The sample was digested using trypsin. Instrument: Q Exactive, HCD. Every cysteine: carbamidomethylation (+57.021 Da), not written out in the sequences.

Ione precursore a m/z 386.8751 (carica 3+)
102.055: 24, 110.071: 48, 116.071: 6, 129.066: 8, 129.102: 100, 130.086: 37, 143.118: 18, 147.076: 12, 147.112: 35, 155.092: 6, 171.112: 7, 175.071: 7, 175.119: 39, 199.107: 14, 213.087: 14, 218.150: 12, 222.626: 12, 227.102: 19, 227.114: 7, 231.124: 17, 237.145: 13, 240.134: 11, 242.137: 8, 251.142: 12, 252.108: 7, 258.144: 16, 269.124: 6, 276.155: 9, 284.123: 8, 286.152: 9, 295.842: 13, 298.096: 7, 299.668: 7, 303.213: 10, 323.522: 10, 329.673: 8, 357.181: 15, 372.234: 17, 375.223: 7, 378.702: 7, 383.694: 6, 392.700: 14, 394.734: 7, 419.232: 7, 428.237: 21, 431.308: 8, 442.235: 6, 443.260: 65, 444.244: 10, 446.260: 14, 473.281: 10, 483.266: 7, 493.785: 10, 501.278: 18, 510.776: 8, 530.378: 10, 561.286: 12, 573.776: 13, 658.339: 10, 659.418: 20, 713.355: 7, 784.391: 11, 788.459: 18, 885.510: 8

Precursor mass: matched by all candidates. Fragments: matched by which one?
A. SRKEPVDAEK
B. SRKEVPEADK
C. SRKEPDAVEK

C: SRKEPDAVEK. The number of matched b and y ions is 10 for A, 6 for B and 16 for C.

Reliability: almost certain, 99%
Annotated peaks:
102.055	imm(E)
129.102	y1-18
130.086	y1-17
147.112	y1
227.114	b2-17
242.137	b4-18^2+
251.142	b4^2+
258.144	y2-18
276.155	y2
284.123	internal PDA
299.668	b5^2+
329.673	y6^2+
357.181	b6^2+
372.234	b3
375.223	y3
383.694	b7-18^2+
392.700	b7^2+
442.235	b8^2+
446.260	y4
473.281	a4
483.266	b4-18
501.278	b4
561.286	y5
658.339	y6
713.355	b6
784.391	b7